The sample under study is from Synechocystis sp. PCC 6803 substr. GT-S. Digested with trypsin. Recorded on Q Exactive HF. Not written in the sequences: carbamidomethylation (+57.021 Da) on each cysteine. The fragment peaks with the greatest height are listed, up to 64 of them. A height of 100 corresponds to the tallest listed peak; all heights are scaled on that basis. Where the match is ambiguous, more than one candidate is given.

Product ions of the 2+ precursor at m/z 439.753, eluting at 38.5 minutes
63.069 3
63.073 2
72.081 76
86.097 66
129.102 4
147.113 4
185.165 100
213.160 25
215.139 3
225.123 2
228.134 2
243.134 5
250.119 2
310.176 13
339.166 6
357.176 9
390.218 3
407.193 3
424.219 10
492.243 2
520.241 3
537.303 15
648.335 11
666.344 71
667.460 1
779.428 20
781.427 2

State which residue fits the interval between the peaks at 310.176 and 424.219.
The residue matching the gap of 114.043 is asparagine (N), residue mass 114.043.

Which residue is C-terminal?
Lysine, written K.

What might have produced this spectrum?
VIELNYK (99%)

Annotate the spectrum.
Imm-V (72.081) | Imm-L/I (86.097) | y1-H2O (129.102) | y1 (147.113) | a2 (185.165) | b2 (213.160) | int(IE-CO) (215.139) | int(IE-H2O) (225.123) | int(LN) (228.134) | int(IE) (243.134) | y2 (310.176) | int(ELN-H2O) (339.166) | int(ELN) (357.176) | y6^2+ (390.218) | y3-NH3 (407.193) | y3 (424.219) | int(ELNY) (520.241) | y4 (537.303) | y5-H2O (648.335) | y5 (666.344) | y6 (779.428)

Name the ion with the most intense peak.
Ion a2 is the peak at m/z 185.165: the first 2 residues (VI), charge 1+, minus CO.

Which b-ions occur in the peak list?
b2.